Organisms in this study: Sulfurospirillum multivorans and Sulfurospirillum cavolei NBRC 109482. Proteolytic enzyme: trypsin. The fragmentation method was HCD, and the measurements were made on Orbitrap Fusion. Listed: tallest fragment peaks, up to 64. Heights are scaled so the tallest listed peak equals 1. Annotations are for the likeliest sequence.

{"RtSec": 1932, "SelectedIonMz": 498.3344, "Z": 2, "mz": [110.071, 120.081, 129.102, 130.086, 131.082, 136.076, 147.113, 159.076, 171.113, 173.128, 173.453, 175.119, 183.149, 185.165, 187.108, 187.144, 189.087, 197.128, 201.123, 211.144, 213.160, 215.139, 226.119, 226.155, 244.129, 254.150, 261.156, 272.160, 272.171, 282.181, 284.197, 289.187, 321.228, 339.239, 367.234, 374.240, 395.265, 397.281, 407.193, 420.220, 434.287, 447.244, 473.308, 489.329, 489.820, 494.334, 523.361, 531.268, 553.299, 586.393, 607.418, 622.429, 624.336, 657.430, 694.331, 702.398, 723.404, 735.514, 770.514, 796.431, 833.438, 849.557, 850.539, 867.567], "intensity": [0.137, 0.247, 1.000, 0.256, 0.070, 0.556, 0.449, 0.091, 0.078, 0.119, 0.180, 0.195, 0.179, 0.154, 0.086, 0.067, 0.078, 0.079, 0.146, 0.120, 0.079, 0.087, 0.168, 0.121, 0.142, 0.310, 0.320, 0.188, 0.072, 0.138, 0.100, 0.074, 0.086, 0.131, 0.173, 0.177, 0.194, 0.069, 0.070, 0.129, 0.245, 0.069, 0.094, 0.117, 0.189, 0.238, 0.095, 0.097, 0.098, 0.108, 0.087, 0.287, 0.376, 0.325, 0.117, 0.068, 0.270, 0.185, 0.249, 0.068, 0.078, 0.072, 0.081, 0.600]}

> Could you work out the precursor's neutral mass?
Take the m/z, subtract 1.00728, multiply what remains by 2, and you get 994.654 Da.

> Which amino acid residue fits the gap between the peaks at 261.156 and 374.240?
Here the gap is 113.084, a match for leucine or isoleucine (L/I) with its residue mass of 113.084.

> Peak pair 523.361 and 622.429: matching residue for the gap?
For a gap of 99.068, the match is valine (V), with residue mass 99.068.

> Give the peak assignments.
- 129.102: y1-H2O
- 130.086: y1-NH3
- 147.113: y1
- 197.128: b4-NH3²⁺
- 226.155: b2
- 244.129: y2-NH3
- 261.156: y2
- 282.181: internal PIA
- 284.197: internal ALV
- 321.228: b3-H2O
- 339.239: b3
- 374.240: y3
- 395.265: internal PIAL
- 397.281: internal IALV
- 434.287: y8²⁺
- 473.308: y4
- 489.329: prec-H2O²⁺
- 489.820: prec-NH3²⁺
- 494.334: internal PIALV
- 523.361: b5
- 586.393: y5
- 607.418: internal PIALVI
- 622.429: b6
- 657.430: y6
- 735.514: b7
- 770.514: y7
- 849.557: b8
- 850.539: y8-NH3
- 867.567: y8

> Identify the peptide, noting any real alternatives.
KPIALVINK (99%)
Probable co-eluting peptide: ASLVATYAAK (2+, m/z 497.78): b2 159.076, b3 272.160, y3 289.187, y5 553.299, y6 624.336, y7 723.404